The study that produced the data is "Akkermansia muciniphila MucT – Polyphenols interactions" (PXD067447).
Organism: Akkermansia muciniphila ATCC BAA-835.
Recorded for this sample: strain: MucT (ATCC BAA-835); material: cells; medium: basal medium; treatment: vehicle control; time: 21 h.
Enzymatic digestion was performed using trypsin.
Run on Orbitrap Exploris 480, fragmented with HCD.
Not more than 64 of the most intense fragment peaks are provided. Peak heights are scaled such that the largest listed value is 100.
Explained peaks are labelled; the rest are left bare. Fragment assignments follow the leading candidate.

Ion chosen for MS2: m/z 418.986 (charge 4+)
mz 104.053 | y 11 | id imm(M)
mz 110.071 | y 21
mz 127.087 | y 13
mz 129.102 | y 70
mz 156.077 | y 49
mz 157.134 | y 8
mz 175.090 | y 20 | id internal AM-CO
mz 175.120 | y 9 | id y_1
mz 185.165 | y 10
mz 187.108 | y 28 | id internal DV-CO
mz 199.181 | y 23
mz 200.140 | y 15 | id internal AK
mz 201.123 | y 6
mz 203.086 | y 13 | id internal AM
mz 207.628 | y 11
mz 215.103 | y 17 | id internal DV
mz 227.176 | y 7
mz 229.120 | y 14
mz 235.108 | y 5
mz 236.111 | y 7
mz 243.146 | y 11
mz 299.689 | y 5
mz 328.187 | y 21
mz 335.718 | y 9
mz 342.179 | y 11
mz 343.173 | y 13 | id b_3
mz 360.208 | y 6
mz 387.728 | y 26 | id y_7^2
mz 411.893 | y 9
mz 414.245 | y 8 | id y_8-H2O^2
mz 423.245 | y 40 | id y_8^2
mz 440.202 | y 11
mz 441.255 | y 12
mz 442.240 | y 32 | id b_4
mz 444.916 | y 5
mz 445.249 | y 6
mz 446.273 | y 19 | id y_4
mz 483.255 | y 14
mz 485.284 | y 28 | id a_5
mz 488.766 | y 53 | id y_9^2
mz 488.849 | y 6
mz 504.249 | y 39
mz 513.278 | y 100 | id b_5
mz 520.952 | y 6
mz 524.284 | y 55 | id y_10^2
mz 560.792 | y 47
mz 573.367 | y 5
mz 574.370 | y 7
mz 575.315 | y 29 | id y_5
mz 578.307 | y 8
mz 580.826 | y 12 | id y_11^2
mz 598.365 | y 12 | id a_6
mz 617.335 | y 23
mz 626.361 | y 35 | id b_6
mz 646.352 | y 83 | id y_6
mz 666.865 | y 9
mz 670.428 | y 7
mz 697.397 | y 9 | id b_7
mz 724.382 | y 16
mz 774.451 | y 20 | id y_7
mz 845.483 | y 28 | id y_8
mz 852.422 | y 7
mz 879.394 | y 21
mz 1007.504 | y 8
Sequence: ARDVALAMAKAEGLTR
Est. probability: 0.99
Modifications: none
Molecular formula: C70H125N23O22S
Bond coverage: 11 of 15
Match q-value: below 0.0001
Taxon: Akkermansia muciniphila
Order not fixed by the main ion series: A1-D3, G13-T15